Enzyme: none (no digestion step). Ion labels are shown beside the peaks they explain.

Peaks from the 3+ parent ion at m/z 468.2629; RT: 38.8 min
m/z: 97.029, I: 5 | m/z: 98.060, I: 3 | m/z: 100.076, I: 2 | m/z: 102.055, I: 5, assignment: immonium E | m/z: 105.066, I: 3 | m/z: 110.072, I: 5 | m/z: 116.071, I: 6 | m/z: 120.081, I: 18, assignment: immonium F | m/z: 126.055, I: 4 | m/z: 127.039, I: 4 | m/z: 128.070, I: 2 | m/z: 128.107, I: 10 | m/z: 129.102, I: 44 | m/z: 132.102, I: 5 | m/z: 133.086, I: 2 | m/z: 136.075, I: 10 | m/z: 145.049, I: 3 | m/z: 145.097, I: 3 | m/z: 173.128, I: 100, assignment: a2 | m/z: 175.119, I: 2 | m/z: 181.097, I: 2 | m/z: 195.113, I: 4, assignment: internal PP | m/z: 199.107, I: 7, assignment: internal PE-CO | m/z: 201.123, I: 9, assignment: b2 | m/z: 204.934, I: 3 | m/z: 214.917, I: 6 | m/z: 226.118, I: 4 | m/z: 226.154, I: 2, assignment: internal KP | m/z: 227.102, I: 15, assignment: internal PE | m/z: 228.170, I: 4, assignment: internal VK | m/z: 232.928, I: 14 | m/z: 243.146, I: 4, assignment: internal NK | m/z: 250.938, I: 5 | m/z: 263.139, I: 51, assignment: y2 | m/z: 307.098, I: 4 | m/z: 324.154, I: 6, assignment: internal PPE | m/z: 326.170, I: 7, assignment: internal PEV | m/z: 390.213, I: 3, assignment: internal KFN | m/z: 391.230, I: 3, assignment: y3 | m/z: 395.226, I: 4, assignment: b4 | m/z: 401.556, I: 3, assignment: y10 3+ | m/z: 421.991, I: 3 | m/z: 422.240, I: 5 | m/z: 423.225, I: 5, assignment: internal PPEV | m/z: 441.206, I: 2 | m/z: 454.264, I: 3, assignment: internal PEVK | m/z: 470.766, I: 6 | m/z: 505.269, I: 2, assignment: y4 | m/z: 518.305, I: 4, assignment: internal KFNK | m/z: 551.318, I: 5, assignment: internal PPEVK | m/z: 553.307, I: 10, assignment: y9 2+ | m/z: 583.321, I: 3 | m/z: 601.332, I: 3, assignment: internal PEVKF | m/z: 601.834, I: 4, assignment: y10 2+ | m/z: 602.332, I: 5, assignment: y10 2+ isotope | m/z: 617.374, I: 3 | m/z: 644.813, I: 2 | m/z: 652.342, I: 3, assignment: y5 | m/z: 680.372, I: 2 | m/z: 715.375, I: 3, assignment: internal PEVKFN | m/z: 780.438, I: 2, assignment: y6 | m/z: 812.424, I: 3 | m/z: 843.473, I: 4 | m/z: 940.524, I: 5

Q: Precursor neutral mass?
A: Computed: 1401.767 Da. Method: (m/z − 1.00728) × 3.

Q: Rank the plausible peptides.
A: {"SIPPEVKFNKPF": "almost certain, 99%"}